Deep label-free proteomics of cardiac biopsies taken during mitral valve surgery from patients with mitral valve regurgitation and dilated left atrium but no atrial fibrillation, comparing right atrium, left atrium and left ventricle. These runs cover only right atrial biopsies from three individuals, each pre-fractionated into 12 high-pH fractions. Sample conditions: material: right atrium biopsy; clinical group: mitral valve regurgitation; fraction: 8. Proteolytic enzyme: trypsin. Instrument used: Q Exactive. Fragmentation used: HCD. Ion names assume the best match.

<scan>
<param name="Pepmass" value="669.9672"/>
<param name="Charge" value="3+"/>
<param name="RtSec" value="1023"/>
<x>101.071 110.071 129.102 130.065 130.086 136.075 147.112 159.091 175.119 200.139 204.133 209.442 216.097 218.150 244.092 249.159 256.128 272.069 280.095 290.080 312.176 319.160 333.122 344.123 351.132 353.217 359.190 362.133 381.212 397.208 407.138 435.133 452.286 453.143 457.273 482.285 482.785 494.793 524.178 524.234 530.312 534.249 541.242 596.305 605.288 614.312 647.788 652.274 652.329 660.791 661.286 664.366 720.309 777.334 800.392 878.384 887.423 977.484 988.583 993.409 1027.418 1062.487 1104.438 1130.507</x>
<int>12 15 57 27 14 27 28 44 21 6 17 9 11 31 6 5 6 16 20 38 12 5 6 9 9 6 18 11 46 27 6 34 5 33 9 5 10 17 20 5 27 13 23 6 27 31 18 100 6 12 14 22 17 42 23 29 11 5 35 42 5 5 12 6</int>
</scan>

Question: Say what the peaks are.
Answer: 147.112 -> y1; 204.133 -> y2; 319.160 -> y3; 534.249 -> y5; 605.288 -> y6; 720.309 -> y7; 777.334 -> y8; 878.384 -> y9; 993.409 -> y10; 359.190 -> b3; 614.312 -> b6; 800.392 -> b7; 887.423 -> b8; 1130.507 -> b10; 129.102 -> y1-H2O; 130.086 -> y1-NH3; 1104.438 -> y11-NH3; 596.305 -> b6-H2O; 244.092 -> GDA internal; 256.128 -> PSA internal; 101.071 -> imm. Q; 159.091 -> imm. W

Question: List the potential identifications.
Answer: KTEPSAWSQDTGDANTN[Deamidated]GK (98%)

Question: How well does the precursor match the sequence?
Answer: The calculated value is m/z 669.9679, and the resulting error is -1.0 ppm.

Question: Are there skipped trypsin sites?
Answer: After K1; 1 in total.